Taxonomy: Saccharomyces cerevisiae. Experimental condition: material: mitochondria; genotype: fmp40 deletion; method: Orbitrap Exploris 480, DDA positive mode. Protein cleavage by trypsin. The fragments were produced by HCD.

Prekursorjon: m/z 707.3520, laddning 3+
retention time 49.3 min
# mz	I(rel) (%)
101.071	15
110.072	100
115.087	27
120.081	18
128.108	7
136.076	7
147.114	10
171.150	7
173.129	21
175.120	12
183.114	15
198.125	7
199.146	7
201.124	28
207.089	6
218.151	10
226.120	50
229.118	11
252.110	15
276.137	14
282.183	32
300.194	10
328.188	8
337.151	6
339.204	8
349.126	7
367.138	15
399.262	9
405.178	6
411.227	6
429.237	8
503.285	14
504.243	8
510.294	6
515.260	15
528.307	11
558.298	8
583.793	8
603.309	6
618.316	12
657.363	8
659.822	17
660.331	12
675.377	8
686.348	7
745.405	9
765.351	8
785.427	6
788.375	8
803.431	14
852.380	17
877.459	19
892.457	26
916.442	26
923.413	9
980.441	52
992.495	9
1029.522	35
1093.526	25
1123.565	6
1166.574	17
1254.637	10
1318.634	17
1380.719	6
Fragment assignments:
* 175.120 = y1
* 892.457 = y7
* 1029.522 = y8
* 515.260 = y8^2+
* 1166.574 = y9
* 583.793 = y9^2+
* 1380.719 = y11
* 877.459 = y14^2+
* 252.110 = b2
* 367.138 = b3
* 349.126 = b3-H2O
* 405.178 = int. FEQ
* 101.071 = immonium Q
* 110.072 = immonium H
* 120.081 = immonium F
* 136.076 = immonium Y
Proposed peptide: HNDPYITIHHFEQAIER, probability 90%
Error: +5.0 ppm | Explained intensity: 33% | Backbone bonds with an ion: 7 of 16 | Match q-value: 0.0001 | From protein: Mitochondrial inner membrane m-AAA protease component YTA10 (AFG3, P39925) | Species: Saccharomyces cerevisiae | Neutral mass: 2119.034 Da | Order not shown by the fragments: H1-N2, P4-I6, T7-I8, F11-E16